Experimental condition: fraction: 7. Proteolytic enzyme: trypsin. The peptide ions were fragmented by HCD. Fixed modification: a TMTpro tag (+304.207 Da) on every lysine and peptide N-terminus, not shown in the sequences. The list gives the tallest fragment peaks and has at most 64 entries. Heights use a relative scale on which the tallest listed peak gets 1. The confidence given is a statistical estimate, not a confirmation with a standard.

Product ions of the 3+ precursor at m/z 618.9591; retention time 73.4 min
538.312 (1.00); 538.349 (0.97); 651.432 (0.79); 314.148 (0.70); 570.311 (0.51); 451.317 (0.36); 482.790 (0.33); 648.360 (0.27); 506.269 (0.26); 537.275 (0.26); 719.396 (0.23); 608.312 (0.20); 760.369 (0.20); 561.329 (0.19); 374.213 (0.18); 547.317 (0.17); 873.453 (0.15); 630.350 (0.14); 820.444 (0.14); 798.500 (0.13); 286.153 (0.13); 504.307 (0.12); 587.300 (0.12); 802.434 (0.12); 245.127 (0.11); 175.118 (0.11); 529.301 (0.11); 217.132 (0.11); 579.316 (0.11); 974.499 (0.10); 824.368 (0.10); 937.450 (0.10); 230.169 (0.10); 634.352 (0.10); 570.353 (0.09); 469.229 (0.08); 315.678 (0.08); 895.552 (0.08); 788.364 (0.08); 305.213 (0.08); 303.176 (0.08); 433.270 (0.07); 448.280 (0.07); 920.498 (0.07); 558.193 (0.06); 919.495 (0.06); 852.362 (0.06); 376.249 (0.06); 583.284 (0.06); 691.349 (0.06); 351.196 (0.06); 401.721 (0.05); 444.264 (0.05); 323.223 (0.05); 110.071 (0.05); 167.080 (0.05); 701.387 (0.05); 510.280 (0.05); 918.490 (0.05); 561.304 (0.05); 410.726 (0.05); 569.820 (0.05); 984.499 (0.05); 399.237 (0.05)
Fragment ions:
175.118  y1 +R
303.176  y3 +GA
374.213  y4 +A
537.275  y5 +Y
608.312  y6 +A
376.249  b1 +A
433.270  b2 +G
504.307  b3 +A
561.329  b4 +G
648.360  b5 +S
719.396  b6 +A
820.444  b7 +T
286.153  y3-NH3
691.349  y7-CH4SO
824.368  y8-H3PO4
937.450  y9-H3PO4
469.229  y9-H3PO4++
630.350  b5-H2O
701.387  b6-H2O
802.434  b7-H2O
305.213  cleaved tag
Top hit: AGAGSATLS[+79.9663]M[+15.9949]AYAGAR
ID confidence: high
Mods: phosphorylation on S9 and oxidation on M10
Matched intensity: 26%
Order not fixed by the main ion series: L8-M10, G14-A15